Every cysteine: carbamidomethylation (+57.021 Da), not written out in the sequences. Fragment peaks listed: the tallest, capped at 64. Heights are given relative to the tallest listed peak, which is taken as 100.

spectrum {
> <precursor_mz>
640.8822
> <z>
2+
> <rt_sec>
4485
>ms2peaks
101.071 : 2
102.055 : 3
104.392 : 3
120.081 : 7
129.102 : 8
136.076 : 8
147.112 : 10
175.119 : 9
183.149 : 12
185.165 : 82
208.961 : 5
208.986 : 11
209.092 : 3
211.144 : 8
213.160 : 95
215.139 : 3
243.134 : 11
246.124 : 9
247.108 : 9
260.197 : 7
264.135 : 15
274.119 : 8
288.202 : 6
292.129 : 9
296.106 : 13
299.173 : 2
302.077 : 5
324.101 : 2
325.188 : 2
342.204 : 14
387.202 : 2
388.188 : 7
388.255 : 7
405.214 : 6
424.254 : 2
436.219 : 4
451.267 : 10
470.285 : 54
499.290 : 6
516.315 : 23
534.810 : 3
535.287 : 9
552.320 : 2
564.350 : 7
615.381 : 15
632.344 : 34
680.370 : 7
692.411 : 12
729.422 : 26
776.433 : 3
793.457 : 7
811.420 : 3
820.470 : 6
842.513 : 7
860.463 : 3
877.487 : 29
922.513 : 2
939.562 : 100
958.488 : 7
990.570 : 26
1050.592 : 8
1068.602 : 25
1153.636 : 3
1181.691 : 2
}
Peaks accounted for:
147.112 → y1+
260.197 → y2+
388.255 → y3+
516.315 → y4+
615.381 → y5+
729.422 → y6+
842.513 → y7+
939.562 → y8+
470.285 → y8++
1068.602 → y9+
534.810 → y9++
1181.691 → y10+
213.160 → b2+
342.204 → b3+
129.102 → y1-H2O+
499.290 → y4-NH3+
1050.592 → y9-H2O+
185.165 → a2+
183.149 → int. PL-CO
211.144 → int. PL
215.139 → int. LE-CO
243.134 → int. LE
325.188 → int. PLN
424.254 → int. PLNV
680.370 → int. PLNVQQ
101.071 → immonium Q
102.055 → immonium E
Top candidate: VLEPLNVQQIK [99%]
Chemical formula: C58H101N15O17
Theoretical neutral mass: 1279.7500 Da
Precursor error: -0.1 ppm
Matched intensity: 64%
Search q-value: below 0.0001
Taxon: Liquorilactobacillus hordei

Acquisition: Label-free proteomics of water kefir lactic acid bacteria (Lactobacillus nagelii and Lactobacillus hordei) grown alone or in co-culture with Saccharomyces cerevisiae, to predict metabolic exchange between bacteria and yeast. Cultures were grown in water kefir medium for 10 h in triplicate; this dataset holds a single-culture L. hordei run. Sample details: organism: Liquorilactobacillus hordei; strain: TMW 1.1822; material: whole culture cells; treatment: none (single culture); time: 10 hour; medium: water kefir medium. The protease used was trypsin. MS2 spectra: HCD, acquired on Q Exactive HF.